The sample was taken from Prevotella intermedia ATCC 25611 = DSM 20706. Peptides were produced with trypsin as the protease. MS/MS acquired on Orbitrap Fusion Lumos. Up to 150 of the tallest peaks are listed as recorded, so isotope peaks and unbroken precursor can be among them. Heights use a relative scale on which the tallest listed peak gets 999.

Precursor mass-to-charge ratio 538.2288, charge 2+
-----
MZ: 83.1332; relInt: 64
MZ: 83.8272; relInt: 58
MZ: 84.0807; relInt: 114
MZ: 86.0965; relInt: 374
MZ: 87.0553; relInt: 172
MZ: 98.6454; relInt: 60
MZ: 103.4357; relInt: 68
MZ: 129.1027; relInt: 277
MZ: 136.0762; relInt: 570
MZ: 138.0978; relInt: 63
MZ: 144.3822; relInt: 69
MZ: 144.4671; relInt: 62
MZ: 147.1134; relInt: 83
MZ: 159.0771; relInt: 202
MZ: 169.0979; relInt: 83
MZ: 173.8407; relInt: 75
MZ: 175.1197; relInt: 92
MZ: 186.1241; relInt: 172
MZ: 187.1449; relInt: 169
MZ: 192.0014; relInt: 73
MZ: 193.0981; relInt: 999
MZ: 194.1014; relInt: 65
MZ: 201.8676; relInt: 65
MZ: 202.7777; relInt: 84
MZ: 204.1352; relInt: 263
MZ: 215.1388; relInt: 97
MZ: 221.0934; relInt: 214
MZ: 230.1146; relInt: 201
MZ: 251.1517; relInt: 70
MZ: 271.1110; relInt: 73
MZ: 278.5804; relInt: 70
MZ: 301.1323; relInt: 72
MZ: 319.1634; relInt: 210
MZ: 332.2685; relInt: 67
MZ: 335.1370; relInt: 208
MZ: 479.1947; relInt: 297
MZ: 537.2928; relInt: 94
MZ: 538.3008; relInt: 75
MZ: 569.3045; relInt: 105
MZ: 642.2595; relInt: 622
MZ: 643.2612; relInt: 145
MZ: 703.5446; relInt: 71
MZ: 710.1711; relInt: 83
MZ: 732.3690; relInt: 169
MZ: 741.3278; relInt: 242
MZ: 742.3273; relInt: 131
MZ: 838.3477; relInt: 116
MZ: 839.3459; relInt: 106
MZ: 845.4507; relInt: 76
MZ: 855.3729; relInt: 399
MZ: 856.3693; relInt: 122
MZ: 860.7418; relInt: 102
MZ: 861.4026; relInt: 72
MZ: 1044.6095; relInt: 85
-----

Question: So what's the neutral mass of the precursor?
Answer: 1074.443 Da, which is the difference m/z − 1.00728 multiplied by 2.

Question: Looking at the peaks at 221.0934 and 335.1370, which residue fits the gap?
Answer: With a residue mass of 114.0429, asparagine (N) matches the gap of 114.0436.

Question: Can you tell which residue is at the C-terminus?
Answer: K, lysine.

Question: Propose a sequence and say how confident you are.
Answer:
1. GYNVYC(+57.02)DGK - secure, 99%

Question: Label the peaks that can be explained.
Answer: 147.1134 is y1, 204.1352 is y2, 319.1634 is y3, 479.1947 is y4, 642.2595 is y5, 741.3278 is y6, 855.3729 is y7, 221.0934 is b2, 335.1370 is b3, 129.1027 is y1-H2O, 186.1241 is y2-H2O, 838.3477 is y7-NH3, 193.0981 is a2, 84.0807 is immonium K-NH3, 87.0553 is immonium N, 136.0762 is immonium Y, 194.1014 is a2 13C, 643.2612 is y5 13C, 742.3273 is y6 13C, 839.3459 is y7-NH3 13C, 856.3693 is y7 13C
Looks chimeric with: TGALYHDIGK/2 at m/z 537.78, with 159.0771 is b2, 230.1146 is b3, 569.3045 is y5, 732.3690 is y6, 845.4507 is y7